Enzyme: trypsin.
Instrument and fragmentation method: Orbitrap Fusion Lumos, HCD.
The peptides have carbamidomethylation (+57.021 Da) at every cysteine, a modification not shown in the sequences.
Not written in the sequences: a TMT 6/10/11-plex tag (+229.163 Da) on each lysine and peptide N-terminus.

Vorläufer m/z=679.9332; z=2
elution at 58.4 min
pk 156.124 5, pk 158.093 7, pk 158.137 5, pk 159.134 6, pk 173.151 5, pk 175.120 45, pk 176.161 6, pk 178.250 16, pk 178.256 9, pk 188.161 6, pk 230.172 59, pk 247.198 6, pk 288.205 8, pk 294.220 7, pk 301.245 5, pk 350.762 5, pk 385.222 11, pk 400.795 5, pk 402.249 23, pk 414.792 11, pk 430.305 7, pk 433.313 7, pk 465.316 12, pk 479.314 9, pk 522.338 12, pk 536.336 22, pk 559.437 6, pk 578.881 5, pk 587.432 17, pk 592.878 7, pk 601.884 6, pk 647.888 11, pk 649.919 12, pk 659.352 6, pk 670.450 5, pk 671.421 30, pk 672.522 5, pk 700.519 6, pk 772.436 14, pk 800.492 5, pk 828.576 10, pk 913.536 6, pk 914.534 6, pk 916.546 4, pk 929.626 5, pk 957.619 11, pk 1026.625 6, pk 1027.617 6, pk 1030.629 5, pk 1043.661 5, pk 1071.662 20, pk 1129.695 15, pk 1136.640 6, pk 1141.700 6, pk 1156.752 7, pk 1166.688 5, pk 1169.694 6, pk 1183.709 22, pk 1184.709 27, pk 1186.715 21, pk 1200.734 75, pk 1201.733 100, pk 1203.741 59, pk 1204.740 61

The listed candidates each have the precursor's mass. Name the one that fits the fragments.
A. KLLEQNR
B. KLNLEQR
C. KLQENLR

Chosen: C (KLQENLR). Matched b and y fragment ions: 6 for A, 6 for B and 13 for C.

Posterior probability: 99%
Marked peaks: 175.12 [y1], 288.21 [y2], 402.25 [y3], 659.35 [y5], 772.44 [y6], 587.43 [b1], 700.52 [b2], 828.58 [b3], 957.62 [b4], 479.31 [b4^2+], 1071.66 [b5], 536.34 [b5^2+], 592.88 [b6^2+], 158.09 [y1-17], 385.22 [y3-17], 559.44 [a1], 672.52 [a2], 929.63 [a4], 1043.66 [a5], 671.42 [p-17^2+], 230.17 [whole tag]